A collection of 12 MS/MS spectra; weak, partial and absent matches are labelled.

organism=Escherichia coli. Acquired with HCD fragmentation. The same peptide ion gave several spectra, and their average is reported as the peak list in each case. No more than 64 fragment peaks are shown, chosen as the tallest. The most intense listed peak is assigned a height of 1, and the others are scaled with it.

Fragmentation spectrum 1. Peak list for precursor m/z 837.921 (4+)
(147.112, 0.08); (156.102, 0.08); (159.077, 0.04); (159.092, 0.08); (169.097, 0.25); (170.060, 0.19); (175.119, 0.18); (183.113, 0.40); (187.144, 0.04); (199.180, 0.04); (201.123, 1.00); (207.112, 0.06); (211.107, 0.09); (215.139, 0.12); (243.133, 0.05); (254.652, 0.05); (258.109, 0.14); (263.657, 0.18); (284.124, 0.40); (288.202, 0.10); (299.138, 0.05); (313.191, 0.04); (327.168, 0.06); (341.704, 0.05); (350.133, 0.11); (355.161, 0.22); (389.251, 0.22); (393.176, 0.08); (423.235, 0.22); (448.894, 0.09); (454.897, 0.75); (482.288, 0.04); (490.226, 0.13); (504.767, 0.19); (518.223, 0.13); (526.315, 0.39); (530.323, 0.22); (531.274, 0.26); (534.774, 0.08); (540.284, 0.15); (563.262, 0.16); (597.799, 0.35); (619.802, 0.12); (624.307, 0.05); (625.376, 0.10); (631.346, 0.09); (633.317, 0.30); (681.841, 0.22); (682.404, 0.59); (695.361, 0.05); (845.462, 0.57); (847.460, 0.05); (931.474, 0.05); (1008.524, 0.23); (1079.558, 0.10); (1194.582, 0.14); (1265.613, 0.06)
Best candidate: M[Oxidation]SNNIRIEEDLLGTREVPADAYYGVHTLR
Chance of being right: 90%
Chemical formula: C144H230N42O48S
Monoisotopic mass: 3347.6568 Da
Backbone bonds with an ion: 11 of 28
Protein: Aspartate ammonia-lyase (aspA, P0AC38)
Annotated peaks: 175.119 [y1]; 288.202 [y2]; 389.251 [y3]; 526.315 [y4]; 263.657 [y4++]; 625.376 [y5]; 313.191 [y5++]; 682.404 [y6]; 341.704 [y6++]; 1008.524 [y8]; 504.767 [y8++]; 1079.558 [y9]; 540.284 [y9++]; 1194.582 [y10]; 597.799 [y10++]; 1265.613 [y11]; 633.317 [y11++]; 681.841 [y12++]; 454.897 [y12+++]; 695.361 [b18+++]; 254.652 [y4-H2O++]; 531.274 [y9-H2O++]; 624.307 [y11-H2O++]; 159.077 [GT internal]; 169.097 [PA internal]; 187.144 [TL-CO internal]; 215.139 [TL internal]; 243.133 [IE internal]; 258.109 [ADA internal]; 284.124 [PAD internal]; 350.133 [DAY internal]; 355.161 [PADA internal]; 518.223 [PADAY internal]

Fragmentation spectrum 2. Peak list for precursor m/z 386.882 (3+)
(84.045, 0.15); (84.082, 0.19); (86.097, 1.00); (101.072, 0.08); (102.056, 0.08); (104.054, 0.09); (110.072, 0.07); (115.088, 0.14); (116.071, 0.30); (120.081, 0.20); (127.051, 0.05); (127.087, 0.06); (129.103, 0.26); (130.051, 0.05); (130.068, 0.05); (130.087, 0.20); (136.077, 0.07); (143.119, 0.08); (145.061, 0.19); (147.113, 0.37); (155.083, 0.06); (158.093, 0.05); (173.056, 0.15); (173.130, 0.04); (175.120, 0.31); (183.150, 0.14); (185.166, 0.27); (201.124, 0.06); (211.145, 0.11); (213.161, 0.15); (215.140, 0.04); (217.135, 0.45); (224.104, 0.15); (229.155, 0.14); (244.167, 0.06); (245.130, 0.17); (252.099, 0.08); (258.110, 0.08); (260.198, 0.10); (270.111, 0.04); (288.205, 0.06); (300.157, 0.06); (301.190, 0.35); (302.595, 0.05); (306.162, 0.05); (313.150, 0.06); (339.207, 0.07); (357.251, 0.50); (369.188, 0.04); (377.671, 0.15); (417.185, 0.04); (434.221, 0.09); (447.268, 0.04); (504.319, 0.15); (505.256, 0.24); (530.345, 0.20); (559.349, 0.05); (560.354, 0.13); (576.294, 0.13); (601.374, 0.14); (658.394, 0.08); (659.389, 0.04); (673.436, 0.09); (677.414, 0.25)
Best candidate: VLEQIAAQMR
Chance of being right: 99%
Chemical formula: C49H87N15O15S
Monoisotopic mass: 1157.6227 Da
Backbone bonds with an ion: 6 of 9
Protein: DNA topoisomerase 4 subunit A (parC, P0AFI2)
Annotated peaks: 175.120 [y1]; 306.162 [y2]; 434.221 [y3]; 505.256 [y4]; 576.294 [y5]; 213.161 [b2]; 158.093 [y1-NH3]; 185.166 [a2]; 84.045 [imm E-H2O]; 86.097 [imm L/I]; 101.072 [imm Q]; 102.056 [imm E]; 104.054 [imm M]

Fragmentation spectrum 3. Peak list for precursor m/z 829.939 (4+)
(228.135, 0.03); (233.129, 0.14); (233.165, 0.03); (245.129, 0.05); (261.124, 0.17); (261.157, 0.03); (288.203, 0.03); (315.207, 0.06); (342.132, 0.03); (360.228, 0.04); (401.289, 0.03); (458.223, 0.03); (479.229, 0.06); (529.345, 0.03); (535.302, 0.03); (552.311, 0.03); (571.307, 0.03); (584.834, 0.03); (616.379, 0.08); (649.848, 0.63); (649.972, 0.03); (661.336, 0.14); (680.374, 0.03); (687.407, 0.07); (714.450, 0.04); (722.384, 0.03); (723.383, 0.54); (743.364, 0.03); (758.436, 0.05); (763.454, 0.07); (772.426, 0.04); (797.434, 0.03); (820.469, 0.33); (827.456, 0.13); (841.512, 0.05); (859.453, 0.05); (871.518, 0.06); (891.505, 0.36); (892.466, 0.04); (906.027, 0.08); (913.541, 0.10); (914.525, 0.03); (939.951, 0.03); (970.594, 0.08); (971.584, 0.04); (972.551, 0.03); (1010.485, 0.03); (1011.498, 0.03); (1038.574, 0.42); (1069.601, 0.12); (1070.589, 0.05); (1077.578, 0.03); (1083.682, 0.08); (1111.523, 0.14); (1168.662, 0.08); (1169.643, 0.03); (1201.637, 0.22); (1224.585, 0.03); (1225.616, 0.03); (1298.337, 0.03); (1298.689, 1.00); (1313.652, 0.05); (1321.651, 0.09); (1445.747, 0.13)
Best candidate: TPIVVNDCPGFFVNRVLFPYFAGFSQLLR
Chance of being right: 90%
Chemical formula: C159H234N38O38S
Monoisotopic mass: 3315.7267 Da
Backbone bonds with an ion: 10 of 28
Protein: Fatty acid oxidation complex subunit alpha (fadB, P21177)
Annotated peaks: 288.203 [y2]; 401.289 [y3]; 529.345 [y4]; 616.379 [y5]; 820.469 [y7]; 891.505 [y8]; 1038.574 [y9]; 1201.637 [y10]; 1298.689 [y11]; 649.848 [y11++]; 1445.747 [y12]; 723.383 [y12++]; 233.129 [PY-CO internal]; 233.165 [LF-CO internal]; 245.129 [FP internal]; 261.124 [PY internal]; 261.157 [LF internal]; 360.228 [VLF internal]; 479.229 [PYFA internal]

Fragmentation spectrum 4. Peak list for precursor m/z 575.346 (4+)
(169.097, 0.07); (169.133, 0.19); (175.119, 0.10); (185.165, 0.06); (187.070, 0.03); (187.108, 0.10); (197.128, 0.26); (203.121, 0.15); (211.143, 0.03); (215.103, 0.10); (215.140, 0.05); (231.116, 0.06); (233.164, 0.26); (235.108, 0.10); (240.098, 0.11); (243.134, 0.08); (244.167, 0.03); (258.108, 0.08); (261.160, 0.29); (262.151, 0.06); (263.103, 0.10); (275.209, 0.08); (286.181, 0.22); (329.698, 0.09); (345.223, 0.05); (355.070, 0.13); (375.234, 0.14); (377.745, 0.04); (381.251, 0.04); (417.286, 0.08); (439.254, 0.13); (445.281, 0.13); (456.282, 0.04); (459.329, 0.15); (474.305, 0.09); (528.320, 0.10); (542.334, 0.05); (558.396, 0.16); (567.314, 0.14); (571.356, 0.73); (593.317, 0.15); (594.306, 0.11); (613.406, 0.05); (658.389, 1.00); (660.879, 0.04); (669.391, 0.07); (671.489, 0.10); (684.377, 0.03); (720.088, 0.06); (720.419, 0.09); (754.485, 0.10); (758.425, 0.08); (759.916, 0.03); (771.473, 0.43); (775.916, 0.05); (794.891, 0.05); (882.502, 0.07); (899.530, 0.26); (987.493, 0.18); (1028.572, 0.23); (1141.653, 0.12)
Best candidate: M[Oxidation]IKKIFALPVIEQISPVLSR
Chance of being right: 98%
Chemical formula: C107H184N26O27S
Monoisotopic mass: 2297.3545 Da
Backbone bonds with an ion: 11 of 19
Protein: Putative glucose-6-phosphate 1-epimerase (yeaD, P39173)
Annotated peaks: 175.119 [y1]; 262.151 [y2]; 375.234 [y3]; 474.305 [y4]; 571.356 [y5]; 286.181 [y5++]; 658.389 [y6]; 329.698 [y6++]; 771.473 [y7]; 899.530 [y8]; 1028.572 [y9]; 1141.653 [y10]; 669.391 [y12++]; 882.502 [y8-NH3]; 660.879 [y12-NH3++]; 197.128 [b2-CH4SO]; 211.143 [LP internal]; 215.140 [IE-CO internal]; 233.164 [IF-CO internal]; 240.098 [EQ-H2O internal]; 243.134 [IE internal]; 258.108 [EQ internal]; 261.160 [IF internal]; 381.251 [ALPV internal]; 439.254 [PVIE internal]; 445.281 [IFAL internal]; 567.314 [PVIEQ internal]

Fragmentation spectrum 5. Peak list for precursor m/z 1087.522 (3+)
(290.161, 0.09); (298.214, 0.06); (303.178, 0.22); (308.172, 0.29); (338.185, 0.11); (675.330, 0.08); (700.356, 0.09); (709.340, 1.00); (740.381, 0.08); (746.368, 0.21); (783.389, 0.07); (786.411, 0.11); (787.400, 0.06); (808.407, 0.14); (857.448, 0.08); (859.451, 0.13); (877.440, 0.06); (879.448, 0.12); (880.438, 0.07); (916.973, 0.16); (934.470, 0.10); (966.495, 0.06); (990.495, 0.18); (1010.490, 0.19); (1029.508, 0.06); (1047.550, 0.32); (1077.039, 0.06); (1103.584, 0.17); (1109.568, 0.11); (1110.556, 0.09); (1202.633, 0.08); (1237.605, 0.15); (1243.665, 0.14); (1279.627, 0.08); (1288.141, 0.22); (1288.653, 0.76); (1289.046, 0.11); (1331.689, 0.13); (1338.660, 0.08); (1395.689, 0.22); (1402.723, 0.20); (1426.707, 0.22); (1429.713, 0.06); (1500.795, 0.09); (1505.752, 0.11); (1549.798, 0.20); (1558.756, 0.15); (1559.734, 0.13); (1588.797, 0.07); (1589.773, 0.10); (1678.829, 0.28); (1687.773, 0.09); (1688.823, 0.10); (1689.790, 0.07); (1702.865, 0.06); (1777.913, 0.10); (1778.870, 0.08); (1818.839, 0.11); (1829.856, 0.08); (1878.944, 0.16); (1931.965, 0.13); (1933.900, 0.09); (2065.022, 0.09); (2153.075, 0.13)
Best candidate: GEEIPVW[Oxidation]AANFVLMEYGTGAVMAVPGHDQR
Chance of being right: 70%
Competing matches: GEEIPVWAANFVLM[Oxidation]EYGTGAVMAVPGHDQR 10%; GEEIP[Oxidation]VWAANFVLMEYGTGAVMAVPGHDQR 10%
Localization is not certain.
Protein: Leucine--tRNA ligase (leuS, P07813)
Annotated peaks (top candidate): 303.178 [y2]; 709.340 [y6]; 808.407 [y7]; 879.448 [y8]; 1010.490 [y9]; 1109.568 [y10]; 1237.605 [y12]; 1338.660 [y13]; 1395.689 [y14]; 1558.756 [y15]; 1687.773 [y16]; 1818.839 [y17]; 1931.965 [y18]; 1702.865 [b15]; 880.438 [b8-H2O]; 1110.556 [y10 isotope]

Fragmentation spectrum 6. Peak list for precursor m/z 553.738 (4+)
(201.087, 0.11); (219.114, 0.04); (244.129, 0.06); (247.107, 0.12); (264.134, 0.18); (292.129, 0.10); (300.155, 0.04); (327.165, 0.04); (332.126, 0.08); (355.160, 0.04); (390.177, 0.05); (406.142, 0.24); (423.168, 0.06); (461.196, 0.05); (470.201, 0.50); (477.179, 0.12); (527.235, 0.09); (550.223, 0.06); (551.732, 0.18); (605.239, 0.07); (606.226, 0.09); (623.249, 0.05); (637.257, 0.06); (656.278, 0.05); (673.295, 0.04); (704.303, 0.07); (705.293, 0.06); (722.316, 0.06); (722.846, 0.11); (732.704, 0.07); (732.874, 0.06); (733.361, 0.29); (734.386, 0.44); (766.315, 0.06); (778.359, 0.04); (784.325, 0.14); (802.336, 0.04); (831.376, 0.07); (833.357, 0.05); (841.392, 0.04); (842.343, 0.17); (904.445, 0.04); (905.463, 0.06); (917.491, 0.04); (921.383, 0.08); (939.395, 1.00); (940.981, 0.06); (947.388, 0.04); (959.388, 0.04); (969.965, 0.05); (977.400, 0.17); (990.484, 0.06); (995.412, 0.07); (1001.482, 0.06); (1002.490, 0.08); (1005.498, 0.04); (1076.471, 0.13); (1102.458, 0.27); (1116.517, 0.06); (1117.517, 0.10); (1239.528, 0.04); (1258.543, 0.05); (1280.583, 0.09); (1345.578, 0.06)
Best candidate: QYMAEVESGVYP[Oxidation]GEEHSFH
Chance of being right: 90%
Competing matches: QYM[Oxidation]AEVESGVYPGEEHSFH 5%
Localization is not certain.
Chemical formula: C97H134N24O34S
Monoisotopic mass: 2210.9215 Da
Backbone bonds with an ion: 9 of 18
Protein: 3-methyl-2-oxobutanoate hydroxymethyltransferase (panB, P31057)
Annotated peaks (top candidate): 390.177 [y3]; 527.235 [y4]; 656.278 [y5]; 842.343 [y7]; 292.129 [b2]; 423.168 [b3]; 623.249 [b5]; 722.316 [b6]; 995.412 [b9]; 406.142 [b3-NH3]; 477.179 [b4-NH3]; 605.239 [b5-H2O]; 606.226 [b5-NH3]; 704.303 [b6-H2O]; 705.293 [b6-NH3]; 977.400 [b9-H2O]; 1076.471 [b10-H2O]; 1239.528 [b11-H2O]; 264.134 [a2]; 244.129 [SGV internal]; 300.155 [AEV internal]; 332.126 [MAE internal]

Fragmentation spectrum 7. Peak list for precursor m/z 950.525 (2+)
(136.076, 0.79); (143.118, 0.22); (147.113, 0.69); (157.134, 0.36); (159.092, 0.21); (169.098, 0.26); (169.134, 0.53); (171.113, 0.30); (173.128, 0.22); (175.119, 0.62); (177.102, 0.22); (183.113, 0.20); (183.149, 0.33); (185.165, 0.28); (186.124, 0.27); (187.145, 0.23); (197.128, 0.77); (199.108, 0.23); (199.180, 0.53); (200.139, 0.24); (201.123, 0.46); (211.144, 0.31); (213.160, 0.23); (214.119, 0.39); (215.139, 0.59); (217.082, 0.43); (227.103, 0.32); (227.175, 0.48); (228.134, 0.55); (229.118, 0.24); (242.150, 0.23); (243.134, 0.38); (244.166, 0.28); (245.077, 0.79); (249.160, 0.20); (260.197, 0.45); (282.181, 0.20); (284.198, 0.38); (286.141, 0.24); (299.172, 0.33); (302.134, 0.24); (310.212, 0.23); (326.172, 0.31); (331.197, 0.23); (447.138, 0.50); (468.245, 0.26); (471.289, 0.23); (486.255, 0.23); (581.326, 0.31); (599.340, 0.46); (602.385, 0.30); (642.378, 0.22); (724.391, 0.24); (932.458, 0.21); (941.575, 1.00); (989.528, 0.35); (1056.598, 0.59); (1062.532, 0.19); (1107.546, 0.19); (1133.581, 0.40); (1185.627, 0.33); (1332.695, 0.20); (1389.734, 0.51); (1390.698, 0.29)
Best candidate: LALNVGFEDPELGTAILK
Chance of being right: 90%
Chemical formula: C87H142N20O27
Monoisotopic mass: 1899.0353 Da
Backbone bonds with an ion: 8 of 17
Protein: Intermembrane phospholipid transport system binding protein MlaD (mlaD, P64604)
Annotated peaks: 147.113 [y1]; 260.197 [y2]; 602.385 [y6]; 941.575 [y9]; 471.289 [y9++]; 1056.598 [y10]; 1185.627 [y11]; 1332.695 [y12]; 1389.734 [y13]; 157.134 [a2]; 299.172 [ALN internal]

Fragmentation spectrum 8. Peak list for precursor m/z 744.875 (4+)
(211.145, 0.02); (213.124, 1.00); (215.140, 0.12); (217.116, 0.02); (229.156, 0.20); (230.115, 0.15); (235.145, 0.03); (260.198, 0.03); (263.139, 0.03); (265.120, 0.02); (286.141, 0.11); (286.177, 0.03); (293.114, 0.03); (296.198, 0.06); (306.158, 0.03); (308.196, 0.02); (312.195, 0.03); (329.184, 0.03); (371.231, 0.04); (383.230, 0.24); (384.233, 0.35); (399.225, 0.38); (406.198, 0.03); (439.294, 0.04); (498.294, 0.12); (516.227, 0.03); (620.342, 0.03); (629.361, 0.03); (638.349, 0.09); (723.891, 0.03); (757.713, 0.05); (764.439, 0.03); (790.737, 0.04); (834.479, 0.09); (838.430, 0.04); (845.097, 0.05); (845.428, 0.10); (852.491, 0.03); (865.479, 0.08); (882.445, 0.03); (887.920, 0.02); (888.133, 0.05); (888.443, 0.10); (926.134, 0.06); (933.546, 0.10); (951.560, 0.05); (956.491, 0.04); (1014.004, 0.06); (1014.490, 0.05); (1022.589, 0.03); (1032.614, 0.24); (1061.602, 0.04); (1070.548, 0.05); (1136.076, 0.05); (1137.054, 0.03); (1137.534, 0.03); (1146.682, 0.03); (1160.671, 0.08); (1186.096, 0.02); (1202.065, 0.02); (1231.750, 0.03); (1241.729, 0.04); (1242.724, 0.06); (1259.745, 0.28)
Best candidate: VTIEYVMLDHVN[Deamidated]DGTEHAHQLAELLK
Chance of being right: 90%
Chemical formula: C131H206N34O43S
Monoisotopic mass: 2975.4699 Da
Backbone bonds with an ion: 9 of 25
Protein: Dual-specificity RNA methyltransferase RlmN (rlmN, P36979)
Annotated peaks: 260.198 [y2]; 951.560 [y8]; 1022.589 [y9]; 723.891 [y13++]; 888.443 [y16++]; 1014.490 [y18++]; 1186.096 [y21++]; 845.428 [y22+++]; 926.134 [y24+++]; 933.546 [y8-H2O]; 296.198 [b3-H2O]; 1137.054 [b20-H2O++]; 1137.534 [b20-NH3++]

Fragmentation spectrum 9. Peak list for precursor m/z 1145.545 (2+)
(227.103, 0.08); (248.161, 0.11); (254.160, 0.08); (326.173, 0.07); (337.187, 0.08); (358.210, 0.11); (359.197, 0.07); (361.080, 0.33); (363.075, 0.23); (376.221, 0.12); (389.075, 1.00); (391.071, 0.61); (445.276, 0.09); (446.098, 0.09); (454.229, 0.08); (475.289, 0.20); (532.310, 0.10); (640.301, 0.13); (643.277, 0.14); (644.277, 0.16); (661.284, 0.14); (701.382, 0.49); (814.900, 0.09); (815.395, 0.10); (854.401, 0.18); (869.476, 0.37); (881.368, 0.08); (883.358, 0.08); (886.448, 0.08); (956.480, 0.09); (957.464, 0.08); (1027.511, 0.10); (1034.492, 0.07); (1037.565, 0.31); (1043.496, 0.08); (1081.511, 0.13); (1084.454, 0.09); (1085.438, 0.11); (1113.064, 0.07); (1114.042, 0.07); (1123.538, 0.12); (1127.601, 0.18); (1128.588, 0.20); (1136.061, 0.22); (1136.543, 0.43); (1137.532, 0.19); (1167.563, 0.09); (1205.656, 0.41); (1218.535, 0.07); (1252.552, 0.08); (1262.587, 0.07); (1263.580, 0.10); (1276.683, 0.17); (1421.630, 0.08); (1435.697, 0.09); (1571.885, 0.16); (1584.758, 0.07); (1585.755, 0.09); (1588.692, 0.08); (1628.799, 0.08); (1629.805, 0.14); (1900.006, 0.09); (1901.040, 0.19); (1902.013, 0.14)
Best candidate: RPPSSDVDAIEAENF[Deamidated]ESGGALK
Chance of being right: 90%
Chemical formula: C97H152N26O38
Monoisotopic mass: 2289.0761 Da
Backbone bonds with an ion: 7 of 21
Protein: ECF RNA polymerase sigma-E factor (rpoE, P0AGB6)
Annotated peaks: 445.276 [y5]; 532.310 [y6]; 1123.538 [y11]; 1252.552 [y12]; 254.160 [b2]; 640.301 [b6]; 854.401 [b8]; 1167.563 [b11]; 1034.492 [y10-H2O]; 1136.543 [prec-H2O++]

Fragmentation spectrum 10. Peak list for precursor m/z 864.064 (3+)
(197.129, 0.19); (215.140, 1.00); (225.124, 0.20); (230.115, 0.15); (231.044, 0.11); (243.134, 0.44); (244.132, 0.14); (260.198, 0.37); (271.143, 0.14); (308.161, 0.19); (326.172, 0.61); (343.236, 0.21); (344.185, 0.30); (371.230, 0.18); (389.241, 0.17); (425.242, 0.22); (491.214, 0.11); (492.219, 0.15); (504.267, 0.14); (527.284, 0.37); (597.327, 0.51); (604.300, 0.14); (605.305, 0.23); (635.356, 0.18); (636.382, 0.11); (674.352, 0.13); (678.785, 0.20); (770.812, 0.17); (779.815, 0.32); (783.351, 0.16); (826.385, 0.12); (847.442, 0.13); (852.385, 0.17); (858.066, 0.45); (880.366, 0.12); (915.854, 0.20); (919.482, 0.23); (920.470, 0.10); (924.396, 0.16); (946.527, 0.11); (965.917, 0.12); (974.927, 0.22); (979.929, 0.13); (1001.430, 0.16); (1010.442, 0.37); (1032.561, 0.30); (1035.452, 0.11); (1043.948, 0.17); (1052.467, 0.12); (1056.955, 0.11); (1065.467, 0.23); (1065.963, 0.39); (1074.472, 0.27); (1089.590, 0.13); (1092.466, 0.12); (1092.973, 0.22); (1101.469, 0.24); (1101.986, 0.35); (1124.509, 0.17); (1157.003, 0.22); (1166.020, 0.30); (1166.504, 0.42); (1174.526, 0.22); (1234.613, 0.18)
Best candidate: ELTVQATTGTNSDSDLSSIQDEIK plus a potassium ion in place of a proton (+37.956 Da), site not determined
Chance of being right: 99%
Annotated peaks: 260.198 [y2]; 389.241 [y3]; 504.267 [y4]; 919.482 [y8]; 1032.561 [y9]; 1234.613 [y11]; 924.396 [y17++]; 974.927 [y18++]; 1010.442 [y19++]; 1074.472 [y20++]; 1174.526 [y22++]; 783.351 [y22+++]; 243.134 [b2]; 344.185 [b3]; 371.230 [y3-H2O]; 965.917 [y18-H2O++]; 1001.430 [y19-H2O++]; 1065.467 [y20-H2O++]; 1065.963 [y20-NH3++]; 1166.020 [y22-NH3++]; 225.124 [b2-H2O]; 326.172 [b3-H2O]; 425.242 [b4-H2O]; 215.140 [a2]; 858.066 [prec-H2O+++]; 920.470 [y8 isotope]; 1166.504 [y22-NH3++ isotope]

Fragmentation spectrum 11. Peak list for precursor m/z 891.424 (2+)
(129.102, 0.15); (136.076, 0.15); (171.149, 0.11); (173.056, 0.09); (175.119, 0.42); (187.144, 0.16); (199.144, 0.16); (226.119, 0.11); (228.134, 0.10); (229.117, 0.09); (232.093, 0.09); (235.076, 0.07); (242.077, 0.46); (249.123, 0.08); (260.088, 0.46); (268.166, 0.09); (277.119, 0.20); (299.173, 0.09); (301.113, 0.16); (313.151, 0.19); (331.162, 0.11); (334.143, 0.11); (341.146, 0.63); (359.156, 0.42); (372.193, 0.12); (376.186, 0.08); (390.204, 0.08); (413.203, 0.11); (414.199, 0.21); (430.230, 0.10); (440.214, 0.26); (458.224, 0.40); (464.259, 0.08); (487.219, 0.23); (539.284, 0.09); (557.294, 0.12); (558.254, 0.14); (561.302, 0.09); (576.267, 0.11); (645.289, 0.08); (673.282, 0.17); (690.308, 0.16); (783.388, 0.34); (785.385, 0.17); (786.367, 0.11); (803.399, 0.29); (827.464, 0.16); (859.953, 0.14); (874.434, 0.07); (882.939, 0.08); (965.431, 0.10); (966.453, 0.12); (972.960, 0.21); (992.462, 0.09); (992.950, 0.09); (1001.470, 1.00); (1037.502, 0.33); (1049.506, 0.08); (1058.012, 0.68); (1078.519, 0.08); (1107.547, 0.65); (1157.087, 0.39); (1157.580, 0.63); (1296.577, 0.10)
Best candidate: TDRIGSDAYNQGLSER
Chance of being right: 90%
Chemical formula: C72H116N24O29
Monoisotopic mass: 1780.8340 Da
Backbone bonds with an ion: 7 of 15
Protein: Outer membrane protein A (ompA, P0A910)
Annotated peaks: 175.119 [y1]; 561.302 [y5]; 803.399 [y7]; 966.453 [y8]; 1037.502 [y9]; 1296.577 [y12]; 783.388 [y14++]; 785.385 [y7-H2O]; 786.367 [y7-NH3]; 136.076 [imm Y]

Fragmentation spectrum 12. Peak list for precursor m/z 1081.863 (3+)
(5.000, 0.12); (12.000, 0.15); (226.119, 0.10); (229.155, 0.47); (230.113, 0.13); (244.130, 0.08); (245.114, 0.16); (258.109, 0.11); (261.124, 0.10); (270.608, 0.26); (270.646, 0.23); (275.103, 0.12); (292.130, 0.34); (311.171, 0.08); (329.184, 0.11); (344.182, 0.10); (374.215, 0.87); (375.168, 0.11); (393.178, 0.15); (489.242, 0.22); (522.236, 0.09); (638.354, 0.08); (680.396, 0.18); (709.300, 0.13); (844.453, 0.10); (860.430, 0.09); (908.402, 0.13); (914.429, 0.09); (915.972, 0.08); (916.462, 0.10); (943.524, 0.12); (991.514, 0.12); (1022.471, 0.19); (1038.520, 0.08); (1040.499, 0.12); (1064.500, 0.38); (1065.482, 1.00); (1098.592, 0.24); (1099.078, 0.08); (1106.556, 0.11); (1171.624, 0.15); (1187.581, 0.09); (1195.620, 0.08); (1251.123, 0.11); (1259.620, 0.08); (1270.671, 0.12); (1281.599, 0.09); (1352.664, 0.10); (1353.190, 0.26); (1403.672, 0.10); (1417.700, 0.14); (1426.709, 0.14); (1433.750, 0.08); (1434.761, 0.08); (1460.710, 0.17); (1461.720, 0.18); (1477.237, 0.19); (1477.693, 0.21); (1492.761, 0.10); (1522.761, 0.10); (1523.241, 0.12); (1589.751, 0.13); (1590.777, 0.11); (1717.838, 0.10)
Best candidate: YQTFWQQFGQVLKEGPAEDFANQEAIAK
Chance of being right: 90%
Chemical formula: C149H215N37O45
Monoisotopic mass: 3242.5673 Da
Backbone bonds with an ion: 13 of 27
Annotated peaks: 844.453 [y8]; 991.514 [y9]; 1106.556 [y10]; 1403.672 [y13]; 1460.710 [y14]; 1589.751 [y15]; 1717.838 [y16]; 915.972 [y17++]; 1195.620 [y22++]; 1259.620 [y23++]; 1352.664 [y24++]; 292.130 [b2]; 393.178 [b3]; 1251.123 [y23-NH3++]; 1417.700 [y25-NH3++]; 275.103 [b2-NH3]; 375.168 [b3-H2O]; 522.236 [b4-H2O]; 709.300 [b5-NH3]; 226.119 [GPA internal]; 916.462 [y17++ isotope]; 1461.720 [y14 isotope]; 1590.777 [y15 isotope]